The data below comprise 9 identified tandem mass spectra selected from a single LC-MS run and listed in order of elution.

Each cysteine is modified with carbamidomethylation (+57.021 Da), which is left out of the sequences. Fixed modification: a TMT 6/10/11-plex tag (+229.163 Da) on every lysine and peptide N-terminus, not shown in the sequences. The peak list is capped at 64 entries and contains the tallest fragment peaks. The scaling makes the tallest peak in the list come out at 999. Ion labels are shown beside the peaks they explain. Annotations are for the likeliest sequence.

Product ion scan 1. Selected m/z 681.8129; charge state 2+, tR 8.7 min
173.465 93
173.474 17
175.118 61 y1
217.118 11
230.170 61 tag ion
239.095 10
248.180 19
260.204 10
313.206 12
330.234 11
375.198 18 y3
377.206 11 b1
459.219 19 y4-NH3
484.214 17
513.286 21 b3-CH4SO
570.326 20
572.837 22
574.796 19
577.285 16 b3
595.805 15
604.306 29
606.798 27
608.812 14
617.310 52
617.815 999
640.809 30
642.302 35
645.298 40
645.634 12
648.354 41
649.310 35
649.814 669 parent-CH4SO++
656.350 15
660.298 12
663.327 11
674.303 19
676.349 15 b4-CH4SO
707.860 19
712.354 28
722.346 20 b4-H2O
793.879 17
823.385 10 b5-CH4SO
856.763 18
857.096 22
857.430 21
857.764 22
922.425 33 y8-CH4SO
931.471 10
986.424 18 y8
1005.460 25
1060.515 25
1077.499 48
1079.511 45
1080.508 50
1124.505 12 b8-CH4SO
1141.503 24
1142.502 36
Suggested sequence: M[+15.9949]AEYM[+15.9949]TAER
Certainty: good
Not ruled out: -

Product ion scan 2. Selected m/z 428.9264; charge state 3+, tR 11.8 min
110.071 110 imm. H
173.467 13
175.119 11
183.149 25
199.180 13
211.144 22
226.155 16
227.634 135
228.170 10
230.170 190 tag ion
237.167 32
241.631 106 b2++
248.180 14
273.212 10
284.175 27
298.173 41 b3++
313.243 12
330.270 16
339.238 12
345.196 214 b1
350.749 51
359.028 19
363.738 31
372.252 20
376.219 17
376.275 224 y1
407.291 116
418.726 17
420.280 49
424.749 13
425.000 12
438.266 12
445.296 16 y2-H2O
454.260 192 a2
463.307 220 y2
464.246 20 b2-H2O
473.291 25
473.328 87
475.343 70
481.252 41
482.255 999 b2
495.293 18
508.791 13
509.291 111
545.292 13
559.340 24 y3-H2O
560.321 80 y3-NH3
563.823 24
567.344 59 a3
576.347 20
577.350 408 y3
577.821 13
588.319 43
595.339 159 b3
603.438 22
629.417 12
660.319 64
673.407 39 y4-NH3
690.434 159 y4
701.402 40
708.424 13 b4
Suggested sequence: DHILNSK
Certainty: firm
Not ruled out: -

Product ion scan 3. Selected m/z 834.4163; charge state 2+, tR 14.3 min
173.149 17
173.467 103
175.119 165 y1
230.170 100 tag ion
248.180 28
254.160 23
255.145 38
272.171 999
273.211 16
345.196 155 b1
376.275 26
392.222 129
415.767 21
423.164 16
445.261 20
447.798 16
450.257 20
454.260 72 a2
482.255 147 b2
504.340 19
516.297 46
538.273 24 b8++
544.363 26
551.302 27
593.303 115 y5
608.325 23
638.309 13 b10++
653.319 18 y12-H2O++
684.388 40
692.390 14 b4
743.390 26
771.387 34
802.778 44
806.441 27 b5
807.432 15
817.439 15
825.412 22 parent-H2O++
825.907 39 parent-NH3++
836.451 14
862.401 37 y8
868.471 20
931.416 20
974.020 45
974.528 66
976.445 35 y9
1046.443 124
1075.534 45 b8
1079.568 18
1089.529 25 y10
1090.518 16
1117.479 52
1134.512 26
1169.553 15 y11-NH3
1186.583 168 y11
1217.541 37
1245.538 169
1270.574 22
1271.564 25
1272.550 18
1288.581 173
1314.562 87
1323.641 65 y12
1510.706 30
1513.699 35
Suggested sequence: DHPLNGPDAEAFR
Certainty: firm
Not ruled out: -

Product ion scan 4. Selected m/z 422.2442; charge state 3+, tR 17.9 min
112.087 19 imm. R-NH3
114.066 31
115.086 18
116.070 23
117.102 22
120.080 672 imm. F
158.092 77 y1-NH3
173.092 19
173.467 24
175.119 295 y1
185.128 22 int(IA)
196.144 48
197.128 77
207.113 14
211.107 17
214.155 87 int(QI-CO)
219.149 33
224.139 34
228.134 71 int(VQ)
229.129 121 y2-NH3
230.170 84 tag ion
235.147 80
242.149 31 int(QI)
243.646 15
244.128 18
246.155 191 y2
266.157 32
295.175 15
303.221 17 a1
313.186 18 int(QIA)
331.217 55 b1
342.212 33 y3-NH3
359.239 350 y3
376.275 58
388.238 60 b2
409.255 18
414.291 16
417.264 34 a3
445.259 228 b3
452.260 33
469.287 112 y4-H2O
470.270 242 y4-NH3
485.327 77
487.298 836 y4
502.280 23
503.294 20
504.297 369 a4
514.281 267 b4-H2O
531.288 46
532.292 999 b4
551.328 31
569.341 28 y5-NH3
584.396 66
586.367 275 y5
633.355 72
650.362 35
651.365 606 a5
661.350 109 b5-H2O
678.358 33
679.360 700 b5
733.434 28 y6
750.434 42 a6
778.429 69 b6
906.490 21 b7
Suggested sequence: TGGSFVQIAR
Certainty: firm
Not ruled out: -

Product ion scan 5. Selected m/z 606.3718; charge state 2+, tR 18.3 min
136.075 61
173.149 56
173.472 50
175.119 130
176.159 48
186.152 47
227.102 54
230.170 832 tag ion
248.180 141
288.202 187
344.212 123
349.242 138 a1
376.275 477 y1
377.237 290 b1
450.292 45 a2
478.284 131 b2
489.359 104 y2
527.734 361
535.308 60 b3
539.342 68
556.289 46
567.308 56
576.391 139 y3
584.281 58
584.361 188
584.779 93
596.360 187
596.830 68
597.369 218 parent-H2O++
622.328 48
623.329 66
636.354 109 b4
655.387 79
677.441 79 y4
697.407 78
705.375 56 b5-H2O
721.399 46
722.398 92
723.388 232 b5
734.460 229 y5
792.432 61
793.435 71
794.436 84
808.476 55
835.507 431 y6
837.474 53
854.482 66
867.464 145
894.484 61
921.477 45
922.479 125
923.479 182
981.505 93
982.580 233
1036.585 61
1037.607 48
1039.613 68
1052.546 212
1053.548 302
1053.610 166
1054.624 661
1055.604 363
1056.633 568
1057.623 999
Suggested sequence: FTGTSIK
Certainty: firm
Not ruled out: -

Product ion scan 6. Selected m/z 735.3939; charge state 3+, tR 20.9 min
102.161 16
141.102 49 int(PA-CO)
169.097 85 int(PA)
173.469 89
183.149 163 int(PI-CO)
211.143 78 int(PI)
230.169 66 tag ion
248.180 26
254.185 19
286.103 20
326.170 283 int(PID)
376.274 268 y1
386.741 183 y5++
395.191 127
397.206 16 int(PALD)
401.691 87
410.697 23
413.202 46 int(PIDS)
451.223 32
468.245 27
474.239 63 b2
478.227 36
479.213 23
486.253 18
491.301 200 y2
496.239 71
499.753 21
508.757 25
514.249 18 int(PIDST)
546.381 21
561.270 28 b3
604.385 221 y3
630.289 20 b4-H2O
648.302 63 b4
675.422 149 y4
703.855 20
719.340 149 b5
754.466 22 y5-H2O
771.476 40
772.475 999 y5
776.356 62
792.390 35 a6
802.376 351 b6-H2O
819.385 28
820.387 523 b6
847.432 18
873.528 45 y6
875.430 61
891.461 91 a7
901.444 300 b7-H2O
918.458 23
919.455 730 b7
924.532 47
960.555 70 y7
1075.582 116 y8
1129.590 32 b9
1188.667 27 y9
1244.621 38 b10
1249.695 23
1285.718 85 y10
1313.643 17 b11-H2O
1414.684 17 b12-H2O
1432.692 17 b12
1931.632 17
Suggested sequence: EDSSATVPIDSTPALDK
Certainty: firm
Not ruled out: -

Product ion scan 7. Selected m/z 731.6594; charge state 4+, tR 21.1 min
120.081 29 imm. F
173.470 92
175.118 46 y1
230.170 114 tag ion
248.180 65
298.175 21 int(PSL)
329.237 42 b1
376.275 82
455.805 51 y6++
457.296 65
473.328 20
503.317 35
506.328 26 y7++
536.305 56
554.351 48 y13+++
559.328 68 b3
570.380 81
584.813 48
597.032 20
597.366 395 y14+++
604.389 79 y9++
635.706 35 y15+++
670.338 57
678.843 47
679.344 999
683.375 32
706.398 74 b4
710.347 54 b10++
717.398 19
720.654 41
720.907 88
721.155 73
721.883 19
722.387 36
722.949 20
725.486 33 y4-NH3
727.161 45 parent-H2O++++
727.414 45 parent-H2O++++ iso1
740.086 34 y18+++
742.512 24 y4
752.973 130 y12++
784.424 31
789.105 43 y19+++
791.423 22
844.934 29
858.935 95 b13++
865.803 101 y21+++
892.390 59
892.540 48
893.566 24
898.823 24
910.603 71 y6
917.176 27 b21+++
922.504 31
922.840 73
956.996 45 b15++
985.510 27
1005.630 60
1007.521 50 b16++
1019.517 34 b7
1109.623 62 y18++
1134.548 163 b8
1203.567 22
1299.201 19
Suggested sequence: VTEFPSEDERPSLPVTPAPIKR
Certainty: firm
Not ruled out: -

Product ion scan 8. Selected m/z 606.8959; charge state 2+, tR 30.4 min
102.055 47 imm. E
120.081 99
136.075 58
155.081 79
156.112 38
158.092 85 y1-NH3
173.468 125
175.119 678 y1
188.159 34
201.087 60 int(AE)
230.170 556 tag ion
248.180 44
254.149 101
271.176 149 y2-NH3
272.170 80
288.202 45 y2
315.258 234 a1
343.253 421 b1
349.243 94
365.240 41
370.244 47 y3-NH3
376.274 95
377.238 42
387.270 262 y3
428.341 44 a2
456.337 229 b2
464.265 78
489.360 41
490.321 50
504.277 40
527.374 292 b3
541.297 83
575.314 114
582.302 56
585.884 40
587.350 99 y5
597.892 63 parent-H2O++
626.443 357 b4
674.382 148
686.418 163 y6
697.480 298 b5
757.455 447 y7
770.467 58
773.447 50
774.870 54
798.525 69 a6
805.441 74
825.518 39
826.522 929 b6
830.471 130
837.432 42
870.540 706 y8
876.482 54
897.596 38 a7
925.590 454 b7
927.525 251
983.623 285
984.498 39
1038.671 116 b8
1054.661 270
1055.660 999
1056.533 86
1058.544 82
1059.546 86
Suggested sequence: LLAVAEVIR
Certainty: firm
Not ruled out: -

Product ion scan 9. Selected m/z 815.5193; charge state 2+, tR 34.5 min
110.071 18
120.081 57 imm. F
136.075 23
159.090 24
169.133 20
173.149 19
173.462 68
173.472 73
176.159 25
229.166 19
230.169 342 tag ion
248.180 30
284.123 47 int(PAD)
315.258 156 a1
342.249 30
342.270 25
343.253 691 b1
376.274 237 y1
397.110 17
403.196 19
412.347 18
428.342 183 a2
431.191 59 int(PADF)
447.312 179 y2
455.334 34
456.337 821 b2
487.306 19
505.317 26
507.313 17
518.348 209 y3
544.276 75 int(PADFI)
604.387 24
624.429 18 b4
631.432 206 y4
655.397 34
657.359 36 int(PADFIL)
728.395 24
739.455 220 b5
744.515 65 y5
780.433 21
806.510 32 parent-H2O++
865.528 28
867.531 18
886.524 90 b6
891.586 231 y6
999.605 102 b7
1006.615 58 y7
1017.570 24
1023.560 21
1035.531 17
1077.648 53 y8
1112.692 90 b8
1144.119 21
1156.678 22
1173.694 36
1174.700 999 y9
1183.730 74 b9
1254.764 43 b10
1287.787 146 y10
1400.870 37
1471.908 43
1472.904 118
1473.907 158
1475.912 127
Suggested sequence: LIPADFILAAK
Certainty: firm
Not ruled out: -

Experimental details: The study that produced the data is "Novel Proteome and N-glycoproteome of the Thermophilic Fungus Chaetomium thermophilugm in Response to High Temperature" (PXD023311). Sample origin: Thermochaetoides thermophila. Enzymatic digestion was performed using trypsin. MS2 spectra: HCD, acquired on Q Exactive Plus.